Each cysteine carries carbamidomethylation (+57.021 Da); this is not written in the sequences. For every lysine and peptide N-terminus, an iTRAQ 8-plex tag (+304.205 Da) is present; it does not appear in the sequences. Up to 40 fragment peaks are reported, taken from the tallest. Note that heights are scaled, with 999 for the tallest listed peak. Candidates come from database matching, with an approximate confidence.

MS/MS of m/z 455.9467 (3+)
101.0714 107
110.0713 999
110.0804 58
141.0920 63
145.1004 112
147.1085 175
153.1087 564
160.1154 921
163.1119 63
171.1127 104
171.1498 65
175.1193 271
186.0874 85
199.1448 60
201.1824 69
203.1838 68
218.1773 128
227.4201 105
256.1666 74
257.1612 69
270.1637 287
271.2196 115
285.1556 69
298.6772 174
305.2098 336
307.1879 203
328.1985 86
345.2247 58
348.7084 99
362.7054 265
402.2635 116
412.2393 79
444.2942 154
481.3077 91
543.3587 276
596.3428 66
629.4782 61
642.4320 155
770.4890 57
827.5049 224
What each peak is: 110.0713 (immonium H); 305.2098 (tag ion); 270.1637 (b(2)^2); 543.3587 (y(5)); 175.1193 (y(1)); 362.7054 (b(4)^2); 827.5049 (y(8)); 298.6772 (b(3)^2); 642.4320 (y(6)); 444.2942 (y(4)); 402.2635 (b(1)); 101.0714 (immonium Q); 171.1127 (internal-VA); 328.1985 (y(3)-NH3); 186.0874 (internal-GQ); 412.2393 (b(5)^2); 285.1556 (internal-GQV); 257.1612 (y(2)-NH3); 596.3428 (b(3)); 171.1498 (internal-VV-CO); 199.1448 (internal-VV); 345.2247 (y(3)); 770.4890 (y(7))
Proposed sequence: PHGQVVVAVR [0.99]
Mods: only the fixed ones; Elemental formula: C54[13C]7H104N19[15N]O15; Mass error: -0.9 ppm; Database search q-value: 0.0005; Protein match: Dermatopontin (DPT, A0A452ELL8)

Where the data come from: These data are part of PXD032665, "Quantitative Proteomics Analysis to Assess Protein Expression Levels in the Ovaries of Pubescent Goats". The sample was taken from Capra hircus. Sample details: strain: Anhui white goat; material: ovary; itraq mix: prepubertal and pubertal ovaries. The proteins had been digested by trypsin. The mass spectrometer was Q Exactive HF.